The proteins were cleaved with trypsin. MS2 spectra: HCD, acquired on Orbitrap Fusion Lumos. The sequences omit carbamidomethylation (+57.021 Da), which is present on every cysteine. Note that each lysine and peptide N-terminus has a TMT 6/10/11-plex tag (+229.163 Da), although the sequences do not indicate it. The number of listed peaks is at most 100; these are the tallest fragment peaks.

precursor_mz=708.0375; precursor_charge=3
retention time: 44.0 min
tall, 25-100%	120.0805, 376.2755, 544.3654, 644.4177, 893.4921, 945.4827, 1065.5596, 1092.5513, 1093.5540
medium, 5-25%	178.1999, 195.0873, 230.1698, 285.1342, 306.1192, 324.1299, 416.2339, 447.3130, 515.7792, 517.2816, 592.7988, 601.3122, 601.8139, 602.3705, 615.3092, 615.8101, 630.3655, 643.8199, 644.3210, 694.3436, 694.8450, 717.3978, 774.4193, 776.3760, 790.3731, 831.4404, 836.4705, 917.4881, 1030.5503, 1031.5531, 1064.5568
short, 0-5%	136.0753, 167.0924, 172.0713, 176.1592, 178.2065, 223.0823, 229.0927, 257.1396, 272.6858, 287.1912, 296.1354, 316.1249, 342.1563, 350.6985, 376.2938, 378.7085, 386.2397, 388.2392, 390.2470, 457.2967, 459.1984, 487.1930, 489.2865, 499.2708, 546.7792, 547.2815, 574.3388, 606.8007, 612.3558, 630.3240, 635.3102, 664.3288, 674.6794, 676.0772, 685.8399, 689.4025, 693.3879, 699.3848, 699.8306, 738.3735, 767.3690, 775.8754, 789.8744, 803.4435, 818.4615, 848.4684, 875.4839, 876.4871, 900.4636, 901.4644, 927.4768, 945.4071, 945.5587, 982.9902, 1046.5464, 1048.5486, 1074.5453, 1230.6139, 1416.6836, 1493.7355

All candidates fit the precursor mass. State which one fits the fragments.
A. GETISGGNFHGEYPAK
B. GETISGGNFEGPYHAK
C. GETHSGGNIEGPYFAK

A fits best. b and y ions matched: 20 for A, 13 for B and 5 for C.

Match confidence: 0.99
Assigned peaks: immonium F 120.0805; immonium Y 136.0753; int HG-CO 167.0924; int GN 172.0713; int HG 195.0873; int GGN 229.0927; intact tag 230.1698; int FH-CO 257.1396; y3^2 272.6858; int FH 285.1342; b1 287.1912; int HGE-H2O 306.1192; int SGGN 316.1249; int HGE 324.1299; int FHG 342.1563; y1 376.2755; a2 388.2392; b2 416.2339; y2 447.3130; int HGEY 487.1930; a3 489.2865; b3-H2O 499.2708; y7^2 515.7792; b3 517.2816; y3 544.3654; a4 602.3705; b10-NH3^2 606.8007; b4-H2O 612.3558; b10^2 615.3092; b4 630.3655; b11-NH3^2 635.3102; b11^2 643.8199; a5 689.4025; y11-NH3^2 694.8450; b5-H2O 699.3848; b12-NH3^2 699.8306; b5 717.3978; b6 774.4193; b13^2 789.8744; a7 803.4435; y5-H2O 818.4615; b7 831.4404; y5 836.4705; y6-H2O 875.4839; y6-H2O isotope 876.4871; y6 893.4921; a8 917.4881; b8-H2O 927.4768; b8 945.4827; y7 1030.5503; y7 isotope 1031.5531; a9 1064.5568; a9 isotope 1065.5596; b9-H2O 1074.5453; b9 1092.5513; b9 isotope 1093.5540